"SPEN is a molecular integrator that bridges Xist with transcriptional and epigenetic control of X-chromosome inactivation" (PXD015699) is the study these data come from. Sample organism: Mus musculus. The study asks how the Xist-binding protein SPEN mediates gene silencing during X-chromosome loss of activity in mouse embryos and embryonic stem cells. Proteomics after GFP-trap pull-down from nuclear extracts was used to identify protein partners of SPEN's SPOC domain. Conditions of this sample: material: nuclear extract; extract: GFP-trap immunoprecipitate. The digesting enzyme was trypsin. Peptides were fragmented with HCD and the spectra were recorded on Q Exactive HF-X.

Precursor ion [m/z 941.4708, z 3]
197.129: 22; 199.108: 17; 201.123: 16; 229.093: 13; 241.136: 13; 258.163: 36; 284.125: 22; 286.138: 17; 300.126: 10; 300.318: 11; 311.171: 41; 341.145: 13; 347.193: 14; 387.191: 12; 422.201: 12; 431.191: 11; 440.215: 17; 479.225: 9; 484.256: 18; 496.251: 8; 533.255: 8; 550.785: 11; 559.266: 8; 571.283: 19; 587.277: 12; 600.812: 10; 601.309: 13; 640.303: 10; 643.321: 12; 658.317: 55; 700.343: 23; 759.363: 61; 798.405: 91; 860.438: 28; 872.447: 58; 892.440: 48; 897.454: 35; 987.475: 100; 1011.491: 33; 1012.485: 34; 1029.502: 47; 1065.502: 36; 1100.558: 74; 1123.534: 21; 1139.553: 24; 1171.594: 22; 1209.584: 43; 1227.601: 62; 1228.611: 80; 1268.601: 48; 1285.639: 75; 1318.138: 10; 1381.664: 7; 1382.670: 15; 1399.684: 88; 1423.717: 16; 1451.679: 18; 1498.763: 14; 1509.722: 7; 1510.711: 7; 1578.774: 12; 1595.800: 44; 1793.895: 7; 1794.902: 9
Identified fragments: y3 = 347.193, y4 = 484.256, y5 = 571.283, y7 = 759.363, y8 = 872.447, y9 = 987.475, y10 = 1100.558, y10^2+ = 550.785, y11 = 1171.594, y12 = 1228.611, y13 = 1285.639, y13^2+ = 643.321, y14 = 1399.684, y14^2+ = 700.343, y15 = 1498.763, y16 = 1595.800, y16^2+ = 798.405, y18 = 1793.895, y18^2+ = 897.454, b4 = 311.171, b5 = 440.215, b6 = 587.277, b7 = 658.317, b11 = 1029.502, b13 = 1227.601, b15 = 1423.717, y13-NH3 = 1268.601, y14-H2O = 1381.664, y16-NH3 = 1578.774, b5-H2O = 422.201, b7-H2O = 640.303, b11-H2O = 1011.491, b13-H2O = 1209.584, internal PV = 197.129, internal PT = 199.108, internal LS = 201.123, internal NGG = 229.093, internal PGE = 284.125, internal SPT = 286.138, internal GPGE = 341.145, internal PGEF = 431.191, internal PVNGGA = 496.251, b11-H2O iso1 = 1012.485, y18 iso1 = 1794.902
Proposed peptides:
#1 VGPGEFANGLSPTPVNGGALDLTSSHAEK [0.98]
PTMs: none
Chemical formula: C122H192N34O43
Calculated monoisotopic mass: 2821.3883 Da
Precursor error: +0.8 ppm
Bond coverage: 18 of 28
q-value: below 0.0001
Stretches of unproven order: V1-G4, N8-S11, P12-T13, T23-S24, A27-K29